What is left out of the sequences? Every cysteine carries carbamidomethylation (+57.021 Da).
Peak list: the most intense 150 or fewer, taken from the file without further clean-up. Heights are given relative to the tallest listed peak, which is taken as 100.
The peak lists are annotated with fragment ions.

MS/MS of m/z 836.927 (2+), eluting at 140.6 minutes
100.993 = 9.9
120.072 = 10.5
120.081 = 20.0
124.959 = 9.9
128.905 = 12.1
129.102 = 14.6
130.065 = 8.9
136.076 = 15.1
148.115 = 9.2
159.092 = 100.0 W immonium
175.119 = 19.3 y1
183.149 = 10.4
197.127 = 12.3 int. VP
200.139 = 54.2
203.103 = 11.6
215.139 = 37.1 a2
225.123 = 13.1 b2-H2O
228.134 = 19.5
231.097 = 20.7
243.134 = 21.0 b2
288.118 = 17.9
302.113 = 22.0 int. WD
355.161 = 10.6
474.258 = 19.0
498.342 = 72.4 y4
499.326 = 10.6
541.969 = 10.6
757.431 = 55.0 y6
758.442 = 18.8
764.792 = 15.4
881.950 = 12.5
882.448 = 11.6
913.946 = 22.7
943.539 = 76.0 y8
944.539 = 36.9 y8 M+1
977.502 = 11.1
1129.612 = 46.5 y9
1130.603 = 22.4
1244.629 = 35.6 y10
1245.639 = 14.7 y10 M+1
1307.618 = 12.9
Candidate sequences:
- ELWDWSVCVPLLR | very strong, 99%
Theoretical neutral mass: 1671.8443 Da; Bond coverage: 7 of 12; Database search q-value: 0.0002; Measured neutral mass: 1671.839 Da

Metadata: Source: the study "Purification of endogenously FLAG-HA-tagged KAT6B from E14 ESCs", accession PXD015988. Organism: Mus musculus. Conditions of this sample: strain: E14 embryonic stem cells; material: nuclear extract; genotype: endogenous N-terminal FLAG-HA-tagged Kat6b; treatment: FLAG affinity purification, bait KAT6B; extract: anti-FLAG pull-down eluate, in-gel trypsin digest. Enzymatic digestion was performed using trypsin. These are HCD spectra acquired on Orbitrap Fusion Lumos.